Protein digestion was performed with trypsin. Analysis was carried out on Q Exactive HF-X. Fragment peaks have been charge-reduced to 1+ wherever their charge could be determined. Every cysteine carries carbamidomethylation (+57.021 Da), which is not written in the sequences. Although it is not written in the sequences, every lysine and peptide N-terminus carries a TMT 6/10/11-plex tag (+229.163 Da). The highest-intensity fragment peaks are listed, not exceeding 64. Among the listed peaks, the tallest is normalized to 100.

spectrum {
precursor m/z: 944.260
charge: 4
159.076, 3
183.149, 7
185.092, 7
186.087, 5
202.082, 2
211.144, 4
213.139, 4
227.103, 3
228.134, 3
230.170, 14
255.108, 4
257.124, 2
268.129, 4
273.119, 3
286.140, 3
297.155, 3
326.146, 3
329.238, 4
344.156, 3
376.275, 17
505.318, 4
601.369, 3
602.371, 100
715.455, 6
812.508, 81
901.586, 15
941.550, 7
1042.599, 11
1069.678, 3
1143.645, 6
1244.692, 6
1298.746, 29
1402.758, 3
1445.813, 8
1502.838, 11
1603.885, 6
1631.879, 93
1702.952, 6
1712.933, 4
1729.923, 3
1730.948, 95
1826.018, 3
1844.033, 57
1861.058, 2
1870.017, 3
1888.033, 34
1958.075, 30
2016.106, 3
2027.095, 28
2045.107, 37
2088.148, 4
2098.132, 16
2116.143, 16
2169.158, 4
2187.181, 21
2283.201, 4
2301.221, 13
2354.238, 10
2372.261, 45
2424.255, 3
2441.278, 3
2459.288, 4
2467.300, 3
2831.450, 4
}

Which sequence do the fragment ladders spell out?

The neutral mass calculated from the precursor m/z 944.260 and charge 4+ is 3773.011 Da.

Reading from the C-terminal end, the y series starts at water plus a proton (19.018):
y1 376.275: +357.257 = K(+229.16)
y2 505.318: +129.043 = E
y3 602.371: +97.053 = P
y4 715.455: +113.084 = L/I
y5 812.508: +97.053 = P
y6 941.550: +129.042 = E
y7 1042.599: +101.049 = T
y8 1143.645: +101.046 = T
y9 1244.692: +101.047 = T
y11 1402.758: +158.066 = a gap that may be A + S, or G + T (this step gives no order)
y 1729.923: +327.165 = residues left unassigned
MH+ minus the last y ion: 2044.10 = residues left unassigned

b fragments, read from the N-terminus, starting with one proton (1.007):
b1 329.238: +328.231 = V with the terminal +229.16
b 901.586: +572.348 = residues left unassigned
b 1069.678: +168.092 = a gap that may be A + P (this step gives no order)
b 1298.746: +229.068 = a gap that may be D + N (this step gives no order)
b 1445.813: +147.067 = F
b 1502.838: +57.025 = G
b 1631.879: +129.041 = E
b 1730.948: +99.069 = V
b 1844.033: +113.085 = L/I
b 1958.075: +114.042 = N
b 2045.107: +87.032 = S
b 2116.143: +71.036 = A
b 2187.181: +71.038 = A
b 2301.221: +114.040 = N
b 2372.261: +71.040 = A
b 2459.288: +87.027 = S

The complement of y 1244.692 lies 71.05 from b 2459.288: A

Combined: V[572.348][168.092][229.068]FGEVLNSAANASATTTEPLPEK. These steps give only the mass of each gap. L is written for L/I.

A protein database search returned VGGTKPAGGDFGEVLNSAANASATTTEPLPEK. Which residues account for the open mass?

572.348 Da is GGTK[TMT6plex], whose residues add up to 572.349.
168.092 Da is PA, whose residues add up to 168.090.
229.068 Da is GGD, whose residues add up to 229.070.
Whole peptide: calculated 3773.009 Da, measured 3773.011.

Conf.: 0.99
Annotated peaks: int(GT) at 159.08; int(PL-CO) at 183.15; int(AN) at 186.09; int(NS) at 202.08; int(PL) at 211.14; int(EP) at 227.10; int(LN) at 228.13; tag ion at 230.17; int(NSA-H2O) at 255.11; int(AAN) at 257.12; int(GEV-H2O) at 268.13; int(NSA) at 273.12; int(GEV) at 286.14; b1 at 329.24; int(NSAA) at 344.16; y1 at 376.28; y2 at 505.32; y3 at 602.37; y4 at 715.46; y5 at 812.51; b5 at 901.59; y6 at 941.55; y7 at 1042.60; b7 at 1069.68; y8 at 1143.65; y9 at 1244.69; b10 at 1298.75; y11 at 1402.76; b11 at 1445.81; b12 at 1502.84; a13 at 1603.89; b13 at 1631.88; a14 at 1702.95; b14-H2O at 1712.93; y15 at 1729.92; b14 at 1730.95; b15-H2O at 1826.02; b15 at 1844.03; b16 at 1958.08; b17-H2O at 2027.10; b17 at 2045.11; a18 at 2088.15; b18-H2O at 2098.13; b18 at 2116.14; b19-H2O at 2169.16; b19 at 2187.18; b20-H2O at 2283.20; b20 at 2301.22; b21-H2O at 2354.24; b21 at 2372.26; b22-H2O at 2441.28; b22 at 2459.29